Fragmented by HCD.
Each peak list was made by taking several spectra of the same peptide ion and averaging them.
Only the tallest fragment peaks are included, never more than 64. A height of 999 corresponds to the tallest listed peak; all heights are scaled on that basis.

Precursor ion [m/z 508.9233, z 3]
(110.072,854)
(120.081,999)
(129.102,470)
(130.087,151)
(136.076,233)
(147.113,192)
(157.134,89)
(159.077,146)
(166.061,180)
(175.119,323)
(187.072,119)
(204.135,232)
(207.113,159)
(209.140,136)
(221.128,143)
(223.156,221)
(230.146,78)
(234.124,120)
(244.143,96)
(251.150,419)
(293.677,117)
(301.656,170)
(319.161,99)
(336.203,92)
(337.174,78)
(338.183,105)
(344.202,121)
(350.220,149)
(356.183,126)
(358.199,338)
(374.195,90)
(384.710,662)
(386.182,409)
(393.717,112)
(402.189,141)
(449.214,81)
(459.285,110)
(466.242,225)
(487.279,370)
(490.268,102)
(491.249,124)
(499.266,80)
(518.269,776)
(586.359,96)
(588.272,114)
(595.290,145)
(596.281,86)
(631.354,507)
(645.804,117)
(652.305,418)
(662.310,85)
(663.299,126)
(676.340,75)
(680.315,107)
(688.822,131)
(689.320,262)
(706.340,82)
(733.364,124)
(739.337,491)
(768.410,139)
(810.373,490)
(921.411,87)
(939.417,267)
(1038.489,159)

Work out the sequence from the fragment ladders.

Precursor at m/z 508.9233 and 3+, hence neutral mass 1523.748 Da.

y ladder as read from the C-terminus, with water plus a proton (19.018) as the base:
y1 175.119: +156.101 = R
y2 338.183: +163.064 = Y
y3 466.242: +128.059 = Q
y4 595.290: +129.048 = E
y5 652.305: +57.015 = G
y6 739.337: +87.032 = S
y7 810.373: +71.036 = A
y8 939.417: +129.044 = E
y9 1038.489: +99.072 = V
Last y ion to whole peptide (MH+): 486.27 = a gap of unknown composition

b ladder, read from the N-terminal end, beginning with a proton (1.007):
b2 251.150: +250.143 = maybe H + L/I; order not shown
b3 350.220: +99.070 = V
b4 487.279: +137.059 = H

Partial sequence: [250.143]VHVEASGEQYR.

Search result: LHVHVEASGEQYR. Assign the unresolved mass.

Gap 250.143 -> LH (250.143)
Peptide mass: 1523.748 Da (calculated).

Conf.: very strong
What each peak is: 110.07: imm H; 136.08: imm Y; 159.08: int(AS); 175.12: y(1); 187.07: int(GE); 223.16: a(2); 244.14: b(4)(2+); 251.15: b(2); 293.68: b(5)(2+); 336.20: int(VHV); 338.18: y(2); 350.22: b(3); 358.20: b(6)(2+); 374.20: int(HVH); 384.71: b(7)-18(2+); 393.72: b(7)(2+); 449.21: y(3)-17; 459.29: a(4); 466.24: y(3); 487.28: b(4); 588.27: y(10)(2+); 595.29: y(4); 652.31: y(5); 706.34: y(12)(2+); 739.34: y(6); 768.41: b(7)-18; 810.37: y(7); 921.41: y(8)-18; 939.42: y(8); 1038.49: y(9)